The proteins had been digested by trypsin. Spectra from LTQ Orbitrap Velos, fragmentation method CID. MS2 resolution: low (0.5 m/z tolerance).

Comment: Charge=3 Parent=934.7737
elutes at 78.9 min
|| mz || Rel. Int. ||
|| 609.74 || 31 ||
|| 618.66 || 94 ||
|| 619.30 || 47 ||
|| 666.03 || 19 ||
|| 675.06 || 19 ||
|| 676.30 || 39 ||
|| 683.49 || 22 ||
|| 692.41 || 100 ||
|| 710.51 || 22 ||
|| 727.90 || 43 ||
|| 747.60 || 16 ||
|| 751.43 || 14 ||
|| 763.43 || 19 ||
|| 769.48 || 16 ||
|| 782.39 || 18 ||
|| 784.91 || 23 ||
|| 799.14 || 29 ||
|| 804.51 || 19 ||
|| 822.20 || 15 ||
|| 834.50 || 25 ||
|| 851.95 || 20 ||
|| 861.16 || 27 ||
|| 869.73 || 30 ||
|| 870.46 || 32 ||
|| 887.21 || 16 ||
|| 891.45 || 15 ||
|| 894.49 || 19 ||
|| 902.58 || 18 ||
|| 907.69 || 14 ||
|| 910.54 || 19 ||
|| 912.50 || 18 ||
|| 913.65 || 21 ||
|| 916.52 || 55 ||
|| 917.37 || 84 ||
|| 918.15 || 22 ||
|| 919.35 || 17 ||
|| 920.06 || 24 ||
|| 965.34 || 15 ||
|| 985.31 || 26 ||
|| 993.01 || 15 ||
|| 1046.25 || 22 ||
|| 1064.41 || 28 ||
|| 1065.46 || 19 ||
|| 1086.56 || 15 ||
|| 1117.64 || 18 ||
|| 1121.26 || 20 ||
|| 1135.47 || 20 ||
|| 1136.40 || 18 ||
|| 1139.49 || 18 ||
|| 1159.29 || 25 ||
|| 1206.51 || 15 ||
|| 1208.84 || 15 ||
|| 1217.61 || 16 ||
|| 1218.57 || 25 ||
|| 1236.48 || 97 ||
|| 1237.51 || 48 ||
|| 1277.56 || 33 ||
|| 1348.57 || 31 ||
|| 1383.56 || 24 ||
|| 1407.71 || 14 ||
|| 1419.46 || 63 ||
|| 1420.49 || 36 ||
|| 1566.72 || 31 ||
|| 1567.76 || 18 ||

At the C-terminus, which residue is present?
K = lysine.

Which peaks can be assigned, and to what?
| m/z | ion |
|---|---|
| 619.30 | y6 |
| 676.30 | y7 +G |
| 1139.49 | y12 |
| 1236.48 | y13 +P |
| 618.66 | y13 2+ |
| 1383.56 | y14 +F |
| 692.41 | y14 2+ |
| 727.90 | y15 2+ +A |
| 763.43 | y16 2+ +A |
| 799.14 | y17 2+ +A |
| 834.50 | y18 2+ +A |
| 869.73 | y19 2+ +A |
| 993.01 | y21 2+ +FV |
| 965.34 | b8 |
| 1135.47 | b10 +VA |
| 1206.51 | b11 +A |
| 1277.56 | b12 +A |
| 1348.57 | b13 +A |
| 1419.46 | b14 +A |
| 710.51 | b14 2+ |
| 1566.72 | b15 +F |
| 917.37 | y10-H2O |
| 910.54 | y20-H2O 2+ |
| 851.95 | b17-H2O 2+ |
| 1218.57 | y13-H2O or y25 2+ |
| 1136.40 | b10 13C |
| 1237.51 | y13 13C |
| 1420.49 | b14 13C |
| 1567.76 | b15 13C |

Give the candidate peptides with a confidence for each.
GFYTYDAFVAAAAAFPGFGTTGSADAQK
Confidence: near certain, 99%

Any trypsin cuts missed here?
The peptide contains none.

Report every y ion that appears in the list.
y6, y7, y12, y13, y14, y15, y16, y17, y18, y19 and y21.

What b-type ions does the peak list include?
b8, b10, b11, b12, b13, b14 and b15.